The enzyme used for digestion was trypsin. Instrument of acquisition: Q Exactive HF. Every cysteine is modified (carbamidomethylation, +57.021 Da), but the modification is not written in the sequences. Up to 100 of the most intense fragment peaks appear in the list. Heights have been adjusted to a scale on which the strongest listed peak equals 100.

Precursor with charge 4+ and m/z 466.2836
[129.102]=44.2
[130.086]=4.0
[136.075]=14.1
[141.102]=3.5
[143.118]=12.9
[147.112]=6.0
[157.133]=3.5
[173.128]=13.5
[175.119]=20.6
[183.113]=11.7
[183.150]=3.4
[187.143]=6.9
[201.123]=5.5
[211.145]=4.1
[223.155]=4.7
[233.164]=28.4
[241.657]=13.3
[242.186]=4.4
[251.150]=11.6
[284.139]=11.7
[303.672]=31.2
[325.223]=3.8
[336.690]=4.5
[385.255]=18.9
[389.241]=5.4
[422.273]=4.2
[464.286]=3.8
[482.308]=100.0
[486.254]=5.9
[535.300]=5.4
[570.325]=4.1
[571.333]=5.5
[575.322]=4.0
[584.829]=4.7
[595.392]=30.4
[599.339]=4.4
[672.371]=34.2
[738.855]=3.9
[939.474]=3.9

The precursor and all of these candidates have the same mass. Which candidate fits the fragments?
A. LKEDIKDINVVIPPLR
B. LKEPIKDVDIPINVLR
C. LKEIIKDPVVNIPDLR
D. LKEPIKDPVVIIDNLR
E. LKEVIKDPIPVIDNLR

A, peptide LKEDIKDINVVIPPLR.

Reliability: 0.99
Annotation: y1+ = 175.119, y3+ = 385.255, y4+ = 482.308, y4++ = 241.657, y5+ = 595.392, b2+ = 242.186, b4+ = 486.254, b5+ = 599.339, b9++ = 535.300, b10++ = 584.829, int(IP-CO) = 183.150, int(IP) = 211.145